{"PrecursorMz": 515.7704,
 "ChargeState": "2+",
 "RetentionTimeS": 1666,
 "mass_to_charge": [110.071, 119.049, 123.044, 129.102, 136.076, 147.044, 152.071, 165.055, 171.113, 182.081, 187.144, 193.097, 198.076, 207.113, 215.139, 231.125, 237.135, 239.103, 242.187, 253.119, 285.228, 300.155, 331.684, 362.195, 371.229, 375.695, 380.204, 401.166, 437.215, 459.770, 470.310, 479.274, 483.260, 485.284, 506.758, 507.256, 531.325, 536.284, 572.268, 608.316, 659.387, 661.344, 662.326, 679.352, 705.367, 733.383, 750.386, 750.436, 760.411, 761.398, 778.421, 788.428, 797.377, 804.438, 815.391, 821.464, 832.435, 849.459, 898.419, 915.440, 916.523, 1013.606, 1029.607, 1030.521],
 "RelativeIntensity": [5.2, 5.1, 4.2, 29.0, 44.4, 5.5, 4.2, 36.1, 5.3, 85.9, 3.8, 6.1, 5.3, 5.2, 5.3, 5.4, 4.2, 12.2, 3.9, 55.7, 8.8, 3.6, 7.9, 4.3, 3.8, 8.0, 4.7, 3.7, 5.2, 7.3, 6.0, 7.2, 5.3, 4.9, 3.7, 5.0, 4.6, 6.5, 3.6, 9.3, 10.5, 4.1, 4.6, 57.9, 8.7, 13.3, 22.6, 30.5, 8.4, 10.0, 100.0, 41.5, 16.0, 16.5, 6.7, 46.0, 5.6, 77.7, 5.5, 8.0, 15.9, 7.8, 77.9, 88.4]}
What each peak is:
m/z 182.081: y1 +Y
m/z 253.119: y2 +A
m/z 380.204: b3 +NKH
m/z 479.274: b4 +V
m/z 608.316: b5 +E
m/z 679.352: b6 +A
m/z 778.421: b7 +V
m/z 849.459: b8 +A
m/z 362.195: b3-H2O
m/z 661.344: b6-H2O
m/z 662.326: b6-NH3
m/z 760.411: b7-H2O
m/z 761.398: b7-NH3
m/z 832.435: b8-NH3
m/z 821.464: a8
m/z 507.256: p-NH3^2+
m/z 171.113: internal-AV
m/z 237.135: internal-HV
m/z 300.155: internal-VEA
m/z 437.215: internal-HVEA
m/z 110.071: immonium H
m/z 136.076: immonium Y
Likeliest peptide: NKHVEAVAY
Est. probability: 0.99
Could also be: none found
PTMs: none | Matched intensity: 49% | Protein: Small glutamine-rich tetratricopeptide repeat-containing protein alpha (SGTA, O43765) | Position in protein: 173-181 | Species: Homo sapiens | Precursor neutral mass: 1029.526 Da

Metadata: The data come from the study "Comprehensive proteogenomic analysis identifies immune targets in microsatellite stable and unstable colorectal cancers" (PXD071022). Sample: Homo sapiens. No protease was added before measurement. Spectrometer: Orbitrap Ascend.